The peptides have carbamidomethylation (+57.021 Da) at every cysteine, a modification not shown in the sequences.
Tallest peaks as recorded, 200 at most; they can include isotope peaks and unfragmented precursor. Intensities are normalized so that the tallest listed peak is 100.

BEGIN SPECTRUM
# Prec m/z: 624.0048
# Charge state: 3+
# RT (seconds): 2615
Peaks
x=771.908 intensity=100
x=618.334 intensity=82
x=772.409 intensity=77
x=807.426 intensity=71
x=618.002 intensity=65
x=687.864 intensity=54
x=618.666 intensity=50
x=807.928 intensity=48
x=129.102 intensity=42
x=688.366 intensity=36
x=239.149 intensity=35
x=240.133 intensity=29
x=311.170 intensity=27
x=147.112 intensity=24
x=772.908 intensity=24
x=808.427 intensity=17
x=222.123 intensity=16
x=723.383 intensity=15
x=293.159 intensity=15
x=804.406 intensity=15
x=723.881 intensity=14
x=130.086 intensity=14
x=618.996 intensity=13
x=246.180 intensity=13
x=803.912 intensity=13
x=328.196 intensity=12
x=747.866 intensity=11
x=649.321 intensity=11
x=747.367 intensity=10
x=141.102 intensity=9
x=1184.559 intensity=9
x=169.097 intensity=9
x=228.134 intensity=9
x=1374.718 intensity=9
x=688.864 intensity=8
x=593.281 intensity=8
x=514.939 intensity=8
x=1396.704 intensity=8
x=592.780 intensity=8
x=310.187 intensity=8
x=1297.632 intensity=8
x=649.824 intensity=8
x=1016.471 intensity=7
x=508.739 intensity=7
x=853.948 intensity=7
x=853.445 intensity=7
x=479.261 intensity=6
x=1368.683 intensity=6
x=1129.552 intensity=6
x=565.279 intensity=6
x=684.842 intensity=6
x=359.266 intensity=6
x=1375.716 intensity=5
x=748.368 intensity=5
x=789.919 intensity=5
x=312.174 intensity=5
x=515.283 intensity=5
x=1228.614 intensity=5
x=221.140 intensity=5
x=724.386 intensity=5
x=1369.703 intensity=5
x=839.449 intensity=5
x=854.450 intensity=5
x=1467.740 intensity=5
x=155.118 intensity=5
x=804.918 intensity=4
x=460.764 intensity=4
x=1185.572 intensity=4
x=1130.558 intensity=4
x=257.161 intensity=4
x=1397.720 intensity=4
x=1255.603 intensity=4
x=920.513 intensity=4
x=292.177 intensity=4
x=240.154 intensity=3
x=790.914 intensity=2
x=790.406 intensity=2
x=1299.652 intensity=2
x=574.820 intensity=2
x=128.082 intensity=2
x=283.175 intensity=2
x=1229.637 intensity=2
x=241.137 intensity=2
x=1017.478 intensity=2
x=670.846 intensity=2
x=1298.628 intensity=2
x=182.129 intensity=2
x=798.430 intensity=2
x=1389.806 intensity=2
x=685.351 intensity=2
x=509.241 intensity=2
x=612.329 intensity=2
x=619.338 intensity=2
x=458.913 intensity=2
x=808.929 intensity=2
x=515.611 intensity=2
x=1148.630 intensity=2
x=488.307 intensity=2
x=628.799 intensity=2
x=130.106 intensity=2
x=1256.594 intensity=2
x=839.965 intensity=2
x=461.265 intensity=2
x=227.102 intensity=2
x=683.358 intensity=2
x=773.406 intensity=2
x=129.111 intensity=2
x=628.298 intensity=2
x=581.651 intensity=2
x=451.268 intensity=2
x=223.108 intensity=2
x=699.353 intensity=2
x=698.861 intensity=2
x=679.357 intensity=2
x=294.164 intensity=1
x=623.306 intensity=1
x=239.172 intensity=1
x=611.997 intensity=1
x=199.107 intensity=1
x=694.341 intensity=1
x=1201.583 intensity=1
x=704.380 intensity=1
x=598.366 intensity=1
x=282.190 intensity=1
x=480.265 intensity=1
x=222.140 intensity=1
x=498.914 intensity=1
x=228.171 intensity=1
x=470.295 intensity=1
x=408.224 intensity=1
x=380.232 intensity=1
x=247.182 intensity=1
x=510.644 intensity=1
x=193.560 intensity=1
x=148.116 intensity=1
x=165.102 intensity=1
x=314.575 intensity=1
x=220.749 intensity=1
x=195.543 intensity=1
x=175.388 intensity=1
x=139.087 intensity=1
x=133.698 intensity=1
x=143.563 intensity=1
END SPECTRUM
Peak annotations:
147.112	y1+
246.180	y2+
359.266	y3+
488.307	y4+
920.513	y7+
460.764	y7++
1148.630	y9+
574.820	y9++
1374.718	y11+
687.864	y11++
723.383	y12++
771.908	y13++
514.939	y13+++
807.426	y14++
257.161	b2+
328.196	b3+
129.102	y1-H2O+
130.086	y1-NH3+
228.171	y2-H2O+
470.295	y4-H2O+
679.357	y11-NH3++
798.430	y14-H2O++
239.149	b2-H2O+
240.133	b2-NH3+
310.187	b3-H2O+
311.170	b3-NH3+
408.224	b4-NH3+
479.261	b5-NH3+
747.367	b13-H2O++
747.866	b13-NH3++
803.912	b14-H2O++
804.406	b14-NH3++
853.445	b15-H2O++
618.002	prec-H2O+++
618.334	prec-NH3+++
141.102	int AP-CO
169.097	int AP
199.107	int PE-CO
227.102	int PE
623.306	int PAPELD
130.106	y1-H2O+ iso1
148.116	y1+ iso1
240.154	b2-H2O+ iso1
241.137	b2-NH3+ iso1
247.182	y2+ iso1
312.174	b3-NH3+ iso1
461.265	y7++ iso1
480.265	b5-NH3+ iso1
618.666	prec-NH3+++ iso1
618.996	prec-NH3+++ iso2
688.366	y11++ iso1
688.864	y11++ iso2
723.881	y12++ iso1
724.386	y12++ iso2
748.368	b13-NH3++ iso1
772.409	y13++ iso1
772.908	y13++ iso2
773.406	y13++ iso3
807.928	y14++ iso1
808.427	y14++ iso2
808.929	y14++ iso3
853.948	b15-H2O++ iso1
854.450	b15-H2O++ iso2
1375.716	y11+ iso1
Peptide call: QKAPAPELDRFEELVK (0.99)
Modified residues: none
Chemical formula: C84H136N22O26
Theoretical neutral mass: 1868.9996 Da
Error: -3.8 ppm
Explained intensity: 79%
Backbone bonds with an ion: 10 of 15
Protein match: UPF0193 protein EVG1 (C22orf23, Q9BZE7)
Residues: 148-163
Measured neutral mass: 1868.993 Da
Order not shown by the fragments: Q1-K2, P6-E7, L8-D9, R10-E12

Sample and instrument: The sample was taken from Homo sapiens. The protease used was trypsin. Fragmentation: HCD.